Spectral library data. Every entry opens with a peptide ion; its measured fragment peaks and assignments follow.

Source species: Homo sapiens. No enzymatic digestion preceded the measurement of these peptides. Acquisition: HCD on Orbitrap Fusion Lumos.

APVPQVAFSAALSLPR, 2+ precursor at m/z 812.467
114.730 2
115.086 5
120.081 4 imm(F)
129.102 4
136.075 3
141.102 22 a2
150.750 3
150.862 3
169.097 52 b2
169.133 3 int PV-CO
178.257 67
190.050 2
197.128 3 int PV
198.123 8 int PQ-CO
226.118 65 int PQ
228.134 2 int QV
240.170 3 a3
250.154 5 b3-H2O
255.145 5 y2-NH3
268.165 19 b3
272.171 12 y2
297.155 3
297.192 3
325.186 38 int VPQ
365.217 4 b4
368.227 4 y3-NH3
385.255 6 y3
396.223 23 int PQVA
460.303 2
472.287 10 y4
493.276 6 b5
515.297 3
521.308 3 int PVPQV
529.081 5
543.292 8 int PQVAF
564.352 4 a6
585.371 7 y5
592.343 7 b6
611.373 3
621.351 3 y12-H2O 2+
621.857 3 y12-H2O 2+ isotope
630.322 2 int PQVAFS
656.408 13 y6
661.367 2
663.381 3 b7
670.372 12 y13-NH3 2+
670.874 12 y13-NH3 2+ isotope
678.884 75 y13 2+
679.386 93 y13 2+ isotope
701.360 2
727.446 14 y7
728.922 5
772.397 3
777.442 2
814.477 41 y8
961.545 54 y9
972.518 2
1032.582 86 y10
1131.650 69 y11
1242.685 4 y12-NH3
1259.709 16 y12
1356.762 100 y13
1455.833 12 y14
1456.832 13 y14 isotope
Confidence in the match: confident

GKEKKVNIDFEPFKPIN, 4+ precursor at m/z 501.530
120.081 44 imm(F)
129.102 67
130.050 11
133.061 68 y1
178.255 54
178.265 18
183.149 30 int PI-CO
186.123 20 b2
200.139 14
211.144 19 int PI
217.133 14 int PF-CO
228.134 6 y2-H2O
235.107 14
240.134 6
245.128 15 int PF
276.170 11 int FK
277.118 6 int FE
278.186 9
315.165 8 b3
326.171 8 y3-NH3
335.698 6
339.238 11 int KPI
343.197 45 y3
349.697 11 y6-NH3 2+
358.210 68 y6 2+
373.223 28 int PFK
435.281 6
449.279 11 b8 2+
454.265 8 y4-NH3
471.292 29 y4
483.320 6
497.788 11 b9-H2O 2+
506.792 59 b9 2+
557.819 7
562.306 8
566.329 32
571.315 8
571.816 12 b10-NH3 2+
580.327 100 b10 2+
580.988 7
583.359 19 int PFKPI
586.658 12 b15 3+
601.334 7 y5-NH3
609.353 7
615.354 6
618.360 31 y5
624.685 6
630.851 10
631.351 10
635.844 9 b11-H2O 2+
636.342 11 b11-H2O 2+ isotope
644.848 55 b11 2+
670.430 6 b6
693.375 8 b12 2+
698.384 21 y6-NH3
715.413 64 y6
766.911 9 b13 2+
827.461 6
830.958 7 b14 2+
897.551 15 b8
974.531 14
1012.578 9 b9
1103.572 6
1288.690 10 b11
Confidence in the match: confident

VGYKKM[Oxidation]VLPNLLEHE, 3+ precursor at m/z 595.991
116.070 4
120.081 9
129.102 23 a2
136.075 16 imm(Y)
148.060 4 y1
157.096 5 b2
178.246 5
178.252 40
178.262 100
184.073 3
201.123 3
212.102 4
213.123 6
215.138 3
217.118 5
285.119 11 y2
314.171 10
325.186 4 int LPN
397.733 7
404.740 3
410.268 4
414.160 5 y3
418.738 3
422.275 8
426.216 21 y7 2+
428.243 4
428.279 14
436.272 3
454.275 33
468.272 13 b8 2+
527.244 5 y4
562.970 3 y14 3+
567.316 5 int PNLLE
574.317 3
574.657 8 p-CH4SO 3+
577.333 3
578.361 4
583.059 3
607.244 3
624.846 2
640.328 6 y5
651.329 3
656.923 3
666.273 3
667.037 3
698.571 3
704.369 7 int PNLLEH
723.378 5 b6
751.922 3
754.372 8 y6
762.381 3
763.880 8
772.471 4
779.448 6
812.456 4
822.453 4 b7
833.416 4 y7-H2O
836.468 17
843.946 9 y14 2+
851.425 58 y7
871.537 4 b8-CH4SO
876.407 3
877.414 4
935.535 9 b8
Confidence in the match: confident

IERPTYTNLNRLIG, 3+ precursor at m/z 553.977
120.081 5
123.116 2
129.102 7
136.075 18 imm(Y)
168.069 7
178.256 54
178.266 7
184.073 3
189.123 5 y2
202.107 3
215.139 4 a2
216.097 2 int TN
243.133 3 b2
244.128 2
366.705 7
368.258 16
380.702 3 b6 2+
386.268 100
399.234 4 b3
422.221 3 b7-H2O 2+
431.226 4 b7 2+
447.575 4
447.903 6
453.576 9
458.308 2 y4
476.267 3
476.600 3
479.242 3 b8-H2O 2+
492.295 2
535.321 30
544.791 3 b9 2+
548.300 2 p-NH3 3+
572.351 33 y5
579.324 3 b5-H2O
582.338 3
597.335 12 b5
623.323 4
665.863 3
671.351 11 b11-NH3 2+
679.861 31 b11 2+
685.435 17 y6
709.398 6 y12 2+
713.894 3
718.885 2
722.408 9
727.397 3 b12-H2O 2+
727.891 11 b12-NH3 2+
732.403 4 a6
736.403 26 b12 2+
760.398 23 b6
765.410 6 y13-NH3 2+
773.920 8 y13 2+
774.422 9 y13 2+ isotope
778.947 2
782.453 4 y7-NH3
790.422 4
793.451 2
799.478 21 y7
843.436 4 b7-H2O
861.446 9 b7
883.504 3 y8-NH3
900.525 7 y8
903.505 4
975.488 17 b8
Confidence in the match: confident

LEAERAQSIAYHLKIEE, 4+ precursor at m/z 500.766
120.081 7
123.117 5
129.102 13
130.050 8 y1-H2O
133.086 6
136.075 24 imm(Y)
148.060 20 y1
173.128 5
178.246 5
178.252 31
178.261 90
178.270 5
202.107 10
215.139 70 a2
241.081 5
243.133 38 b2
259.092 22 y2-H2O
277.103 5 y2
284.682 5
334.727 6
360.191 8
364.705 7
384.714 16 y6 2+
412.272 6
451.044 6
464.305 25
466.249 9 y7 2+
482.316 33
485.285 5
518.280 10 y4
537.626 6 b14 3+
562.964 9 y14 3+
564.280 11
576.370 7
580.639 11
586.643 100 y15 3+
613.352 5 y5-H2O
620.828 9
623.654 22
626.376 7
629.658 67 y16 3+
631.365 19 y5
643.314 15
684.873 10
732.410 6
740.387 8
741.414 9
749.392 11
754.344 8
756.403 7
768.421 26 y6
772.357 14
796.926 8 b14-H2O 2+
805.934 19 b14 2+
806.436 22 b14 2+ isotope
827.435 17
855.473 6
870.458 9 y15-H2O 2+
885.442 6 b8
931.489 14 y7
956.480 11
990.500 16
1002.524 18 y8
1119.544 10
Confidence in the match: confident

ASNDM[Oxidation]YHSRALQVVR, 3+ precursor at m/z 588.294
129.102 15
131.081 6 a2
136.075 2 imm(Y)
159.076 7 b2
175.119 4 y1
178.258 100
202.081 2
213.123 5
314.170 6
388.144 2 b4
464.786 9 y8 2+
497.586 2 y12 3+
501.311 3 y4
508.593 2
514.267 3
529.925 2
533.317 8 y9 2+
535.602 5 y13 3+
537.607 2
537.939 3
543.281 7
553.265 2
555.614 2
558.610 2
558.939 5
560.954 3
561.620 4
562.273 4
562.601 3
564.612 10 y14 3+
566.960 9 p-CH4SO 3+
567.741 2
568.043 2
568.272 4
582.289 6 p-H2O 3+
582.620 10 p-NH3 3+
597.310 2
600.090 2
602.094 2
602.204 2
614.848 10 y10 2+
616.768 2
622.101 2
656.368 6 y11-CH4SO 2+
671.723 2
677.355 2
688.366 7 y11 2+
713.879 8 y12-CH4SO 2+
745.881 9 y12 2+
746.382 11 y12 2+ isotope
762.389 2
770.902 11 y13-CH4SO 2+
794.388 2 y13-NH3 2+
802.901 15 y13 2+
805.903 2
808.882 3
814.420 3 y14-CH4SO 2+
814.919 4 y14-CH4SO 2+ isotope
819.899 2
837.903 2 y14-NH3 2+
846.416 7 y14 2+
851.904 7
863.421 2
864.412 2
Confidence in the match: confident